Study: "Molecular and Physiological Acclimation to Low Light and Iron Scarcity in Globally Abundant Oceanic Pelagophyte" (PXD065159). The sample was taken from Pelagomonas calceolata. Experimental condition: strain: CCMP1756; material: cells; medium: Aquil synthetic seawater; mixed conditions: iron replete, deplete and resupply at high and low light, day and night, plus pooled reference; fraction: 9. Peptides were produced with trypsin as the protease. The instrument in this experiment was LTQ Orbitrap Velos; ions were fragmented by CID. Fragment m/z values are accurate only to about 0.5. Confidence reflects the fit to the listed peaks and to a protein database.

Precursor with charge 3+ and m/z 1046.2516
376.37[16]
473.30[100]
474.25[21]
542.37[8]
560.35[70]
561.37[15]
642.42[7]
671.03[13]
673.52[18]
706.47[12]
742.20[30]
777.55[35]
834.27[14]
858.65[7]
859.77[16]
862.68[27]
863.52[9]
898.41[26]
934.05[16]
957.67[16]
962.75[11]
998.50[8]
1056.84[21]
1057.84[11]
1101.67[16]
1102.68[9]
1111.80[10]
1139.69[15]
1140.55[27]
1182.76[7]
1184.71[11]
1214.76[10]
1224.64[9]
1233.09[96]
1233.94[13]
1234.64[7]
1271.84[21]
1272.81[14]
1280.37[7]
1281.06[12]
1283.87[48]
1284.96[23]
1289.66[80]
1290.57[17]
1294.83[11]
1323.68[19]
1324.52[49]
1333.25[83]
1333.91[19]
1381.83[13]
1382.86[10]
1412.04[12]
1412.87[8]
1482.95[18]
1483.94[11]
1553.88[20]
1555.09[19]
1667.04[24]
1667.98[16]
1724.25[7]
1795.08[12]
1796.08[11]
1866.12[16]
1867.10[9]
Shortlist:
* [TMT6plex]-GLDDLDVVQVGAAALGAAGLNQWISPK[TMT6plex]	99%
Modifications: a TMT 6/10/11-plex tag on the N-terminus and a TMT 6/10/11-plex tag on K27
Precursor error: -0.1 ppm
Source protein: Uncharacterized protein (PCAL00307_LOCUS18317, A0A7S4EC60)
Species: Pelagomonas calceolata
Termini: one end was not made by the enzyme
Order not fixed by the main ion series: G1-D6, G11-A12, N21-Q22
Ion assignments: y2 (473.30) | b23^2 (1233.09) | b24^2 (1289.66) | y3 (560.35) | b10 (1283.87) | b14^2 (777.55) | b13^2 (742.20) | y21^2 (1140.55) | b16^2 (862.68) | b17^2 (898.41) | b15 (1667.04) | b10 isotope (1284.96) | y9 (1271.84) | b8 (1056.84) | y2 isotope (474.25) | b14 (1553.88) | b11-17 or b25-18^2 (1323.68) | y4 (673.52) | b13 (1482.95) | y1 (376.37) | b7 (957.67) | b15 isotope (1667.98) | b18 (1866.12) | y5 (859.77) | y7 (1101.67) | b22^2 (1139.69) | y3 isotope (561.37) | b15^2 (834.27) | y9 isotope (1272.81) | b12 (1412.04) | b17 (1795.08) | b17 isotope (1796.08) | b9 (1184.71) | b13 isotope (1483.94) | b8 isotope (1057.84) | y8 (1214.76) | y7 isotope (1102.68) | b18 isotope (1867.10) | b12 isotope (1412.87) | b10^2 (642.42) | b24-18^2 (1280.37) | b16 (1724.25) | b6 (858.65)